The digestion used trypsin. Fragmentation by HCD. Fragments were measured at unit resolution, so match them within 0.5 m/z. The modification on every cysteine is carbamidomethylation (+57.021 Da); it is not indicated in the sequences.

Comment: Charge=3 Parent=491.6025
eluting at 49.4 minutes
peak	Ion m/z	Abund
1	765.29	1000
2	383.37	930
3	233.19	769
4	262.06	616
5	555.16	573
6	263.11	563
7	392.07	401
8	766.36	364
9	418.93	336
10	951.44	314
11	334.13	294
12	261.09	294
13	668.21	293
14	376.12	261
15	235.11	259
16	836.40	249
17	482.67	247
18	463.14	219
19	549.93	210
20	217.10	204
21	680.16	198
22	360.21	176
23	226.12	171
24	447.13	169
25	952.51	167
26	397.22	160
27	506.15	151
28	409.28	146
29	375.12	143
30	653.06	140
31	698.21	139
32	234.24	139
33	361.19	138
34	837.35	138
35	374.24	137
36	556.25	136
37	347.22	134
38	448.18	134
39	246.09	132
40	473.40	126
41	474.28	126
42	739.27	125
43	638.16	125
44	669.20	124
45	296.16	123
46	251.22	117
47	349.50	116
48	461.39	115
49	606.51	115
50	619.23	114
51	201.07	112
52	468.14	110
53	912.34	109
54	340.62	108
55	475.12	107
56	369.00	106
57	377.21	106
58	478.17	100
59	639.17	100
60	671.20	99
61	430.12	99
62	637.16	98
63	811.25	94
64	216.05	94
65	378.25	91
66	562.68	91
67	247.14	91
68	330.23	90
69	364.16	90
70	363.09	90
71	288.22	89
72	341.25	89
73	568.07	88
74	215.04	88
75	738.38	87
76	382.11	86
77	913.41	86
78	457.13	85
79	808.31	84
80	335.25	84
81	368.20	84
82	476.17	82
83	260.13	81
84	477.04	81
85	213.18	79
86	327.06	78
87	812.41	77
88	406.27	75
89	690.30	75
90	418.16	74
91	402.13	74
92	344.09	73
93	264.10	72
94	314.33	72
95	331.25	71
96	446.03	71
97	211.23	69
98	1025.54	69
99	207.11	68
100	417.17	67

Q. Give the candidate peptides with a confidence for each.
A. GGFLFDAPLSAHLK, probability 99%

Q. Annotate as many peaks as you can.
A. 260.13 y2 | 397.22 y3 | 468.14 y4 | 555.16 y5 | 668.21 y6 | 765.29 y7 | 383.37 y7++ | 836.40 y8 | 418.93 y8++ | 951.44 y9 | 549.93 y10++ | 606.51 y11++ | 262.06 b3 | 375.12 b4 | 637.16 b6 | 690.30 b7-H2O | 556.25 y5 M+1 | 669.20 y6 M+1 | 766.36 y7 M+1 | 837.35 y8 M+1 | 952.51 y9 M+1

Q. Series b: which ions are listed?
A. b3, b4 and b6.